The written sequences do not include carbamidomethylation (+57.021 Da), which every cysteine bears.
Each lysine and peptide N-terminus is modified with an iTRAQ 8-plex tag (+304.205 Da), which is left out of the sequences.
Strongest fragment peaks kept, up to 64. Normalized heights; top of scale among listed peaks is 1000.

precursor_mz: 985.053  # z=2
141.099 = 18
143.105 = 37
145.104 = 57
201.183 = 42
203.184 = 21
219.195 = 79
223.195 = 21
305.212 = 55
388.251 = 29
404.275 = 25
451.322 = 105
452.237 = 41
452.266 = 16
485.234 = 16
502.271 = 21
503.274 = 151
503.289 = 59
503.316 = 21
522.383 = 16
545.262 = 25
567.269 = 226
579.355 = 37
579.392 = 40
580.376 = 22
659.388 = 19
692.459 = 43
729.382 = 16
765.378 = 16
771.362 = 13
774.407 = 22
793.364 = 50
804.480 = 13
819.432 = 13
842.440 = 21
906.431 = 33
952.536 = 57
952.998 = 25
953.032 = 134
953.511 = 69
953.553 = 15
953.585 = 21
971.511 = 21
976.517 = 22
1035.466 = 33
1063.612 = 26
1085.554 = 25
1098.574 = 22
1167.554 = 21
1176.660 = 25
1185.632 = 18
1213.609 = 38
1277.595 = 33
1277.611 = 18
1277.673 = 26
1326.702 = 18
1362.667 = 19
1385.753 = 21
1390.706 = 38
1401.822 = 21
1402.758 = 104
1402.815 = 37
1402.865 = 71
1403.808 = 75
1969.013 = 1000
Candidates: {"M[Oxidation]DPELENQIGAK": 0.99}
Mods: oxidation on M1 | Formula: C70[13C]14H141N21[15N]2O28S | Monoisotopic mass: 1968.0448 Da | Intensity explained: 29% | Protein match: Formate dehydrogenase, mitochondrial (Ahy_A05g022553, A0A444Z225) | Precursor neutral mass: 1968.091 Da | Order not shown by the fragments: M1-D2, P3-E4, E6-Q8, G10-A11
Ions assigned:
141.099 = 18 [?]
143.105 = 37 [?]
145.104 = 57 [?]
201.183 = 42 [?]
203.184 = 21 [?]
219.195 = 79 [?]
223.195 = 21 [?]
305.212 = 55 [tag ion]
388.251 = 29 [?]
404.275 = 25 [?]
451.322 = 105 [y1+]
452.237 = 41 [?]
452.266 = 16 [?]
485.234 = 16 [?]
502.271 = 21 [?]
503.274 = 151 [b2-CH4SO+]
503.289 = 59 [?]
503.316 = 21 [?]
522.383 = 16 [?]
545.262 = 25 [?]
567.269 = 226 [b2+]
579.355 = 37 [?]
579.392 = 40 [?]
580.376 = 22 [?]
659.388 = 19 [?]
692.459 = 43 [y4+]
729.382 = 16 [?]
765.378 = 16 [a4+]
771.362 = 13 [?]
774.407 = 22 [?]
793.364 = 50 [b4+]
804.480 = 13 [?]
819.432 = 13 [?]
842.440 = 21 [?]
906.431 = 33 [?]
952.536 = 57 [?]
952.998 = 25 [?]
953.032 = 134 [p-CH4SO++]
953.511 = 69 [?]
953.553 = 15 [?]
953.585 = 21 [?]
971.511 = 21 [?]
976.517 = 22 [p-NH3++]
1035.466 = 33 [?]
1063.612 = 26 [y7+]
1085.554 = 25 [?]
1098.574 = 22 [?]
1167.554 = 21 [?]
1176.660 = 25 [?]
1185.632 = 18 [?]
1213.609 = 38 [?]
1277.595 = 33 [b8+]
1277.611 = 18 [?]
1277.673 = 26 [?]
1326.702 = 18 [?]
1362.667 = 19 [?]
1385.753 = 21 [y10-NH3+]
1390.706 = 38 [b9+]
1401.822 = 21 [?]
1402.758 = 104 [y10+]
1402.815 = 37 [?]
1402.865 = 71 [?]
1403.808 = 75 [?]
1969.013 = 1000 [?]

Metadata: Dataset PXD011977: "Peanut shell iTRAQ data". Organism(s): Arachis hypogaea. The sample: run type: fraction series; material: shell; extract: high-pH reversed-phase peptide fraction; itraq channels: mixed treatment conditions. Proteolytic enzyme: trypsin. The mass spectrometer used for acquisition was TripleTOF 5600.